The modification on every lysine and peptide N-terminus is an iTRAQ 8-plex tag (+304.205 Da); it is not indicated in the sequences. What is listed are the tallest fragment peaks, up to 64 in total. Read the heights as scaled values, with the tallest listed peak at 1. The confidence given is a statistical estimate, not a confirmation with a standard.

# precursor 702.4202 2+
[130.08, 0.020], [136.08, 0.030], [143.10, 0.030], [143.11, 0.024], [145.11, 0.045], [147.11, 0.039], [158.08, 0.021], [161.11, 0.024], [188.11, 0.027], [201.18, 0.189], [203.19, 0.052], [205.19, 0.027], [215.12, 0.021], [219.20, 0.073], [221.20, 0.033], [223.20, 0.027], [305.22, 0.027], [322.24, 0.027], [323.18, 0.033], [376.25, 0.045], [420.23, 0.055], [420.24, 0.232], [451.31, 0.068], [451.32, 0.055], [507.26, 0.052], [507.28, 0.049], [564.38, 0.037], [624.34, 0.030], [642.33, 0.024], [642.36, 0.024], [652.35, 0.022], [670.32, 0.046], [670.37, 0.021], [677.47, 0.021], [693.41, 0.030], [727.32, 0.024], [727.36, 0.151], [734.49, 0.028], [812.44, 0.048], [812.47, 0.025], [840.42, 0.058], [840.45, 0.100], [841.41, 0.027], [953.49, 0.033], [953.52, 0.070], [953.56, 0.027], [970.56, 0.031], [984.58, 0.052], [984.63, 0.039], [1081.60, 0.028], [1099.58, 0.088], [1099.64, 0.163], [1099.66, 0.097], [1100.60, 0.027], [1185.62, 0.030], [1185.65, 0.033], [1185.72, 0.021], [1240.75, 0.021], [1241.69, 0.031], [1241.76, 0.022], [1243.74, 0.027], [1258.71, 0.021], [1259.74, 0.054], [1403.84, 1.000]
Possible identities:
1. DSYGLIK (99%)
Mods: only the fixed ones | Chemical formula: C50[13C]14H106N14[15N]2O18 | Calculated monoisotopic mass: 1402.8281 Da | Error: -1.6 ppm | Share of listed intensity explained: 51% | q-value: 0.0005 | Source protein: Beta-galactosidase (TEU_03570, A0A097QSM4) | Protein positions: 100-106 | Stretches of unproven order: none
Annotation:
136.08 immonium Y
305.22 cleaved tag
420.24 b1
451.32 y1
507.28 b2
564.38 y2
642.33 a3
652.35 b3-H2O
670.32 b3
677.47 y3
693.41 p-H2O++
727.36 b4
734.49 y4
812.44 a5
840.45 b5
953.52 b6
984.58 y6
1403.84 p

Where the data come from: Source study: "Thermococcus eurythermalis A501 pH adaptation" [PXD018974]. The sample is from Thermococcus eurythermalis. Sample details: strain: A501; material: cells; medium: Thermococcales rich medium; time: mid-exponential phase; mixed conditions: pH 4, pH 7 (control), pH 9; genome: CP008887-CP008888. Digested with trypsin. Instrument | TripleTOF 5600.